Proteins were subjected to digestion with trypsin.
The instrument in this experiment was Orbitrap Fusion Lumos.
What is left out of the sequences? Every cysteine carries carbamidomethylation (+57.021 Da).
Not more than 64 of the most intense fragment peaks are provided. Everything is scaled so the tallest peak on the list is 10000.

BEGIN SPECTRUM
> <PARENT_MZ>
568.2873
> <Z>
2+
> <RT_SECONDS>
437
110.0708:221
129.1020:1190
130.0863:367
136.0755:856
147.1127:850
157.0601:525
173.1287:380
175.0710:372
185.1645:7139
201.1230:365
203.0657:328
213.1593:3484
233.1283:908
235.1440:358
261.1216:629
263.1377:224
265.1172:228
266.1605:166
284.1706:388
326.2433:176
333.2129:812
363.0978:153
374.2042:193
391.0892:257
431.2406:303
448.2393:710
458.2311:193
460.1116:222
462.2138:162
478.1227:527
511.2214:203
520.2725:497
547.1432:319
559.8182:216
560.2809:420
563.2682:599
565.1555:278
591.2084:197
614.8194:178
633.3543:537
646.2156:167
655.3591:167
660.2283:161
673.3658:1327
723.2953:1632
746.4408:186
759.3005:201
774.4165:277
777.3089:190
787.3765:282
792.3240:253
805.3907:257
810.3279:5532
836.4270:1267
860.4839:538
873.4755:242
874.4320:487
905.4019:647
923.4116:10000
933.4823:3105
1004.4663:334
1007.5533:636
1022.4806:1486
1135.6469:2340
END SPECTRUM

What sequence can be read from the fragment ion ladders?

Precursor: m/z 568.2873; charge: 2+; neutral mass: 1134.560 Da.

y series from the C-terminal end, starting value H2O + H+ (19.018):
y1 147.1127: +128.0949 = K
y3 333.2129: +186.1002 = a mass that would fit S + V
y4 448.2393: +115.0264 = D
y5 563.2682: +115.0289 = D
y6 723.2953: +160.0271 = C(+57.02)
y7 810.3279: +87.0326 = S
y8 923.4116: +113.0837 = L/I
y9 1022.4806: +99.0690 = V
Intact peptide (MH+) less the final y ion: 113.09 = L/I

b series (read from the N-terminus; start 1.007, a proton):
b2 213.1593: +212.1520 = a mass that would fit L/I + V
b3 326.2433: +113.0840 = L/I

Sequence with mass gaps: LVLSCDD<186.1002>K. Read L as L or I.

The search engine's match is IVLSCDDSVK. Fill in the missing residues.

SV weighs 186.100, for the gap of 186.1002.
The peptide's calculated mass is 1134.559 Da.

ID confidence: 0.99
Annotation: 129.1020 y1-H2O | 130.0863 y1-NH3 | 147.1127 y1 | 173.1287 int(LS-CO) | 175.0710 int(DS-CO) | 185.1645 a2 | 201.1230 int(LS) | 203.0657 int(DS) | 213.1593 b2 | 326.2433 b3 | 333.2129 y3 | 363.0978 int(SCD) | 391.0892 int(CDD) | 448.2393 y4 | 462.2138 y8^2 | 478.1227 int(SCDD) | 563.2682 y5 | 723.2953 y6 | 792.3240 y7-H2O | 810.3279 y7 | 905.4019 y8-H2O | 923.4116 y8 | 1004.4663 y9-H2O | 1022.4806 y9